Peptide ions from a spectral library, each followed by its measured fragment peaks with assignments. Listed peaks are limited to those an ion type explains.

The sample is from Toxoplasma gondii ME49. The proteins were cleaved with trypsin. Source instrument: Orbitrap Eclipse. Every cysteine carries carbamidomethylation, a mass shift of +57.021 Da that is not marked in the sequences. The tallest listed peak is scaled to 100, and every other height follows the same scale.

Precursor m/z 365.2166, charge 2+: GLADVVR
Mz 559.3195 Int 66 "y5"
Mz 542.2938 Int 2 "y5-NH3"
Mz 541.3104 Int 1 "y5-H2O"
Mz 488.2829 Int 25 "y4"
Mz 471.2575 Int 3 "y4-NH3"
Mz 385.2082 Int 1 "int. ADVV"
Mz 373.2561 Int 40 "y3"
Mz 356.2277 Int 3 "y3-NH3"
Mz 286.1399 Int 12 "int. ADV"
Mz 274.1876 Int 7 "y2"
Mz 257.1609 Int 12 "y2-NH3"
Mz 242.1501 Int 1 "b3"
Mz 215.1028 Int 3 "int. DV"
Mz 214.1553 Int 1 "a3"
Mz 199.1442 Int 3 "int. VV"
Mz 187.1079 Int 3 "int. DV-CO"
Mz 187.0714 Int 3 "int. AD"
Mz 175.1191 Int 28 "y1"
Mz 171.1491 Int 3 "int. VV-CO"
Mz 171.1129 Int 19 "b2"
Mz 159.0765 Int 3 "int. AD-CO"
Mz 158.0923 Int 5 "y1-NH3"
Mz 143.1179 Int 100 "a2"
Mz 112.0868 Int 2 "Imm-R-NH3"
Mz 86.0963 Int 61 "Imm-L/I"
Mz 72.0807 Int 14 "Imm-V"
Chance of being right: 99%

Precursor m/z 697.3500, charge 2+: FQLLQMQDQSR
Mz 1118.5641 Int 100 "y9"
Mz 1005.4811 Int 75 "y8"
Mz 892.3970 Int 61 "y7"
Mz 875.3682 Int 21 "y7-NH3"
Mz 764.3384 Int 46 "y6"
Mz 688.3461 Int 6 "precursor-H2O++"
Mz 633.2983 Int 20 "y5"
Mz 505.2336 Int 5 "y4"
Mz 390.2111 Int 24 "y3"
Mz 389.2195 Int 33 "b3"
Mz 372.1961 Int 6 "b3-NH3"
Mz 355.2352 Int 10 "int. QLL"
Mz 276.1344 Int 99 "b2"
Mz 262.1511 Int 8 "y2"
Mz 259.1087 Int 16 "b2-NH3"
Mz 248.1400 Int 5 "a2"
Mz 242.1498 Int 9 "int. QL"
Mz 175.1189 Int 15 "y1"
Mz 120.0805 Int 59 "Imm-F"
Mz 101.0708 Int 7 "Imm-Q"
Chance of being right: 99%